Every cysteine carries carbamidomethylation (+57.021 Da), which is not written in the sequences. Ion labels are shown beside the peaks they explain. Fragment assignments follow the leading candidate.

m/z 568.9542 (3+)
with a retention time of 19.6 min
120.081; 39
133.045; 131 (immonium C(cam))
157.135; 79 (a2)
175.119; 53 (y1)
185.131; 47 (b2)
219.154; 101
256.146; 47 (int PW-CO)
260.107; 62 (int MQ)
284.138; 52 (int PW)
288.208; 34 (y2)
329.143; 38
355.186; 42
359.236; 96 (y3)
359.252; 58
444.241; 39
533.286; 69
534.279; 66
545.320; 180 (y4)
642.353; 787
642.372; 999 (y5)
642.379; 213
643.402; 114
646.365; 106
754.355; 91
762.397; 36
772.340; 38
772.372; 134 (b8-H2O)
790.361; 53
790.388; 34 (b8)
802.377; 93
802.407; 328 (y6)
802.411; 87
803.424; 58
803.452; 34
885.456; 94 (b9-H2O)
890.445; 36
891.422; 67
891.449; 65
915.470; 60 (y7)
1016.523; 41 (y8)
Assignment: AIMQSGTTLCPWALR
Match confidence: 99%
Elemental formula: C74H121N21O21S2; Calculated monoisotopic mass: 1703.8487 Da; Precursor error: -4.7 ppm; Explained intensity: 51%; Bond coverage: 9 of 14; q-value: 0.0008; Protein match: Carboxylic ester hydrolase (C7M84_025327, A0A423TYJ0); Position in protein: 243-257; Species: Penaeus vannamei; Stretches of unproven order: A1-I2, M3-T7

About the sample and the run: Source organism: Penaeus vannamei. Conditions of this sample: material: hemolymph. The sample was digested using trypsin. Instrument = TripleTOF 5600.